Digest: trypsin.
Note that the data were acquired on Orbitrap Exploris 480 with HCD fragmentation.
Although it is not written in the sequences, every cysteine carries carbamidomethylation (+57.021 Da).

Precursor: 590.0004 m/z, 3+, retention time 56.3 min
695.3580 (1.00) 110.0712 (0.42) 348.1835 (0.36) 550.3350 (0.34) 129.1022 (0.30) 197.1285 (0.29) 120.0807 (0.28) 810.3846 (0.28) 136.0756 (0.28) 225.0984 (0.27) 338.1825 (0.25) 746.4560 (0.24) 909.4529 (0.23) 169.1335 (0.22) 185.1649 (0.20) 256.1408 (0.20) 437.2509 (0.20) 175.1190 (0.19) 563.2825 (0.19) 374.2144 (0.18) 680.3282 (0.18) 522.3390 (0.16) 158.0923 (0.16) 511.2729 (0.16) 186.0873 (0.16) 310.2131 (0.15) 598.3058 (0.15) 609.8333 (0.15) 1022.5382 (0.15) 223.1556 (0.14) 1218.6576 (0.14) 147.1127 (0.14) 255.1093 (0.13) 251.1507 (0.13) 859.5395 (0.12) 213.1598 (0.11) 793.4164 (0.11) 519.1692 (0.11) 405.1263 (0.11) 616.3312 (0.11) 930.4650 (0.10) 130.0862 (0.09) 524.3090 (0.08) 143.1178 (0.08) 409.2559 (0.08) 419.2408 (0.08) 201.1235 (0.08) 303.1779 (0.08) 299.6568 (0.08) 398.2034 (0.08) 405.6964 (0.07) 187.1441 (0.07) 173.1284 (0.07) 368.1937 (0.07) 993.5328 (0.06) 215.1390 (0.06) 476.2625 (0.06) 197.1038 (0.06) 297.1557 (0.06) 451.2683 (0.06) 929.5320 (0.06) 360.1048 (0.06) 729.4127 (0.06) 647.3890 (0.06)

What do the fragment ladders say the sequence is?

With m/z 590.0004 and charge 3+, the precursor has a neutral mass of 1766.979 Da.

y ladder, read from the C-terminal end, beginning with water plus a proton (19.018):
y1 175.1190: +156.1012 = R
y(n) 303.1779: +128.0589 = possibly Q, or A + G
y(n) 374.2144: +71.0365 = A
y(n) 511.2729: +137.0585 = H
y(n) 598.3058: +87.0329 = S
y(n) 695.3580: +97.0522 = P
y(n) 810.3846: +115.0266 = D
y(n) 909.4529: +99.0683 = V
y(n) 1022.5382: +113.0853 = L/I
y(n) 1218.6576: +196.1194 = possibly P + V
Subtract the last y ion from the whole peptide (MH+): 549.33 = an open gap

We read the b series from the N-terminus, starting from a proton (1.007):
b2 213.1598: +212.1525 = possibly L/I + V
b4 437.2509: +224.0911 = possibly H + S
b5 550.3350: +113.0841 = L/I
b6 647.3890: +97.0540 = P
b7 746.4560: +99.0670 = V
b8 859.5395: +113.0835 = L/I

What the steps support is {212.1525}{224.0911}LPVLVDPSHA{128.0589}R; they leave the rest open. Leu and Ile weigh the same, so both are written L.

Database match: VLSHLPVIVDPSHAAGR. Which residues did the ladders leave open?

Gap 212.1525 -> VL (212.152)
Gap 224.0911 -> SH (224.091)
Gap 128.0589 -> AG (128.059)
Peptide mass: 1766.979 Da (calculated).

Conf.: 99%
Ions assigned:
m/z 110.0712: imm. H
m/z 158.0923: y(1)-NH3
m/z 169.1335: internal-PV-CO
m/z 173.1284: internal-LS-CO
m/z 175.1190: y(1)
m/z 185.1649: a(2)
m/z 197.1038: internal-SH-CO
m/z 197.1285: internal-PV
m/z 201.1235: internal-LS
m/z 213.1598: b(2)
m/z 223.1556: internal-HL-CO
m/z 225.0984: internal-SH
m/z 251.1507: internal-HL
m/z 256.1408: y(5)++
m/z 299.6568: y(6)++
m/z 303.1779: y(3)
m/z 310.2131: internal-LPV
m/z 338.1825: internal-LSH
m/z 348.1835: y(7)++
m/z 374.2144: y(4)
m/z 405.6964: y(8)++
m/z 409.2559: a(4)
m/z 419.2408: b(4)-H2O
m/z 437.2509: b(4)
m/z 451.2683: internal-LSHL
m/z 511.2729: y(5)
m/z 522.3390: a(5)
m/z 524.3090: internal-PVIVD
m/z 550.3350: b(5)
m/z 598.3058: y(6)
m/z 609.8333: y(12)++
m/z 647.3890: b(6)
m/z 695.3580: y(7)
m/z 746.4560: b(7)
m/z 810.3846: y(8)
m/z 859.5395: b(8)
m/z 909.4529: y(9)
m/z 1022.5382: y(10)
m/z 1218.6576: y(12)